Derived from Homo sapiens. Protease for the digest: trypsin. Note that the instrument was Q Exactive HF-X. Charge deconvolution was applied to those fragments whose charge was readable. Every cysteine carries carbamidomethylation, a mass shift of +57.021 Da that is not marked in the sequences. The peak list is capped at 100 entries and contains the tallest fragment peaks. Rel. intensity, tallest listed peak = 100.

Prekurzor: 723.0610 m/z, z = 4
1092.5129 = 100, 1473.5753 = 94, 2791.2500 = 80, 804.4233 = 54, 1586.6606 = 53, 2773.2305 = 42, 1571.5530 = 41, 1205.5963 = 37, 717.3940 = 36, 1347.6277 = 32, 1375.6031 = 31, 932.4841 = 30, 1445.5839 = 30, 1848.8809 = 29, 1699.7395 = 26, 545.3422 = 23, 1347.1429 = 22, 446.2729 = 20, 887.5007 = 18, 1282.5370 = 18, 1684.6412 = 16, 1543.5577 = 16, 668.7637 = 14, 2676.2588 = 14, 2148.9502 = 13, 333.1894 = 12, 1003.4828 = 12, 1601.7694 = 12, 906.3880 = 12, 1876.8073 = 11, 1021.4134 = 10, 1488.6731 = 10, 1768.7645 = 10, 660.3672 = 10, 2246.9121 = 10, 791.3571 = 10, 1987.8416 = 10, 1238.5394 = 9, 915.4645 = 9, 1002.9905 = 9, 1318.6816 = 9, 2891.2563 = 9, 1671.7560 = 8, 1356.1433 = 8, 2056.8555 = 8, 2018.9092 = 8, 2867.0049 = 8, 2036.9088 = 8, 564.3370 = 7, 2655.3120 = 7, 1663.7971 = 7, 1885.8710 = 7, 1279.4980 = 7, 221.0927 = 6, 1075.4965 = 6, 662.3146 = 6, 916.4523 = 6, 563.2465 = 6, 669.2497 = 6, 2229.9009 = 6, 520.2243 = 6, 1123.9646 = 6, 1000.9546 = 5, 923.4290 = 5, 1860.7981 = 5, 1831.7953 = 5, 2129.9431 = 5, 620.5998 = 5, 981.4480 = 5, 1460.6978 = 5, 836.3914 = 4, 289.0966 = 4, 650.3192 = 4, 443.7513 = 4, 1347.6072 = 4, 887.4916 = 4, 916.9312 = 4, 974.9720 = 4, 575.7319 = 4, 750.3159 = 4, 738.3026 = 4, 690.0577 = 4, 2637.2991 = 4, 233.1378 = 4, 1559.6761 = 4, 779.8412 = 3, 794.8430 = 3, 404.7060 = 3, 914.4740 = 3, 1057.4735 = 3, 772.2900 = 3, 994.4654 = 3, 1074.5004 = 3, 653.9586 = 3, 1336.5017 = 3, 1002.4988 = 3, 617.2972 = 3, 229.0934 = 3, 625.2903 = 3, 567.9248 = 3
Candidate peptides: {"RT[Phospho]RS[Phospho]VEDDEEGHLICQSGDVLSAR": "99%"}
Elemental formula: C109H183N37O49P2S
Calculated monoisotopic mass: 2888.2161 Da
Intensity explained: 52%
Protein match: Dual specificity protein kinase CLK1 (CLK1, P49759)
Taxon: Homo sapiens
Order taken from the database: R1-V5, D8-H12, S22-R24
Assigned peaks:
mz,ion
289.0966,internal CQ
333.1894,y3
446.2729,y4
545.3422,y5
563.2465,b4-H3PO4
575.7319,b9-H3PO4++
660.3672,y6
662.3146,b5-H3PO4
668.7637,b11-H3PO4++
717.3940,y7
791.3571,b6-H3PO4
804.4233,y8
906.3880,b7-H3PO4
914.4740,y9-H2O
932.4841,y9
1000.9546,y18++
1021.4134,b8-H3PO4
1074.5004,y10-H2O
1092.5129,y10
1123.9646,b19-H3PO4++
1205.5963,y11
1279.4980,b10-H3PO4
1318.6816,y12
1473.5753,b12-H3PO4
1543.5577,a12
1571.5530,b12
1586.6606,b13-H3PO4
1684.6412,b13
1699.7395,b14-H3PO4
1885.8710,y17
1987.8416,b16-H3PO4
2129.9431,y19
2246.9121,b19-H3PO4